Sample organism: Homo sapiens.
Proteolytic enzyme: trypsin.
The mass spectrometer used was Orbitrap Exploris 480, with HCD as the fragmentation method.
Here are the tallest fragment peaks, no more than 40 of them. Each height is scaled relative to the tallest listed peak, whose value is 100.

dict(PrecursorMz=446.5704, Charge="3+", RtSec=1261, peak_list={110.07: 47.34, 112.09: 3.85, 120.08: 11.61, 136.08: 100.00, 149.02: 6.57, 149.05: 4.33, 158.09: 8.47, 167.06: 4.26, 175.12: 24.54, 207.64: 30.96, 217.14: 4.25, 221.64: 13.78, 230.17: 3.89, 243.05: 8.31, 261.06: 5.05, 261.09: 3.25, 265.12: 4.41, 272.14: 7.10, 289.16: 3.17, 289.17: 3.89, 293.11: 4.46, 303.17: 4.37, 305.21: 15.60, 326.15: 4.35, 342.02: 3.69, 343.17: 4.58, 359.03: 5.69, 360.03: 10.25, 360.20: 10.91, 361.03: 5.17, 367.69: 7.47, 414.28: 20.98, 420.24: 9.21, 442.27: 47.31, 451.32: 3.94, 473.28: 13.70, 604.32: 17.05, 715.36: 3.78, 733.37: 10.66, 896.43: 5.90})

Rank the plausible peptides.
[TMTpro]-HYEMLANR
Match probability: 0.99

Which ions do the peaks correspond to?
y1 +R at 175.12; y2 +N at 289.16; y3 +A at 360.20; y4 +L at 473.28; y5 +M at 604.32; y6 +E at 733.37; y7 +Y at 896.43; b1 +[TMTpro]-H at 442.27; b1²⁺ at 221.64; b2²⁺ +Y at 303.17; b3²⁺ +E at 367.69; y1-NH3 at 158.09; y2-NH3 at 272.14; y3-NH3 at 343.17; y6-H2O at 715.36; a1 at 414.28; int EM at 261.09; int YE-CO at 265.12; int YE at 293.11; H immonium at 110.07; R-NH3 immonium at 112.09; Y immonium at 136.08; cleaved tag at 305.21

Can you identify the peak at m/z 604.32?
m/z: 604.32 | Ion: y5 | Description: the last 5 residues (MLANR), charge 1+

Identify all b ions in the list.
b1, b2 and b3.

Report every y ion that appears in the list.
y1, y2, y3, y4, y5, y6 and y7.